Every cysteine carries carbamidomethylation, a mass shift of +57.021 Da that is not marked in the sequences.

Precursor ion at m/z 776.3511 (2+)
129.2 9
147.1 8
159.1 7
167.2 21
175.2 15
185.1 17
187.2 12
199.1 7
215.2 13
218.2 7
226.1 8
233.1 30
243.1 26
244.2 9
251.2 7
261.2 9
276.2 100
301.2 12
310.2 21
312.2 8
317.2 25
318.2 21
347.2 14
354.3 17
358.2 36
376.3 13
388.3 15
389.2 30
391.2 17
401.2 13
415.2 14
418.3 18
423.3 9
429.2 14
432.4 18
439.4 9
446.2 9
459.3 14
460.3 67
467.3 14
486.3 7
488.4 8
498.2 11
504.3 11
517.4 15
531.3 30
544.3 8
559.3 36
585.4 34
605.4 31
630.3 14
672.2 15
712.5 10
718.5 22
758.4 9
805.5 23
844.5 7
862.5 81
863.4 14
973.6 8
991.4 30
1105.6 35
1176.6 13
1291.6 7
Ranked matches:
#1 EMDANEGSLTLDTR: firm, 99%
PTMs: none | Calculated mass: 1550.6883 Da | Precursor error: -0.4 ppm | Intensity explained: 45% | Bond coverage: 11 of 13 | Measured neutral mass: 1550.688 Da | Order not shown by the fragments: E1-M2, N5-E6
Marked peaks: 175.2: y1 | 233.1: a2 | 243.1: b2-H2O | 261.2: b2 | 276.2: y2 | 358.2: b3-H2O | 376.3: b3 | 391.2: y3 | 429.2: b4-H2O | 486.3: y4-H2O | 504.3: y4 | 544.3: b5-NH3 or y10-H2O^2 | 605.4: y5 | 672.2: b6-H2O | 718.5: y6 | 805.5: y7 | 844.5: y8-H2O | 862.5: y8 | 863.4: y8 M+1 | 973.6: y9-H2O | 1105.6: y10 | 1176.6: y11 | 1291.6: y12

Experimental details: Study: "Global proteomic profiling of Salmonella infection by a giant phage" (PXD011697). Experimental condition: organism: Salmonella enterica serovar Typhimurium; material: cells; medium: M9CA medium with glucose. Peptides were generated by digestion with trypsin. Data were collected on Orbitrap Fusion Lumos. The fragment scans are low resolution (about ±0.5 m/z).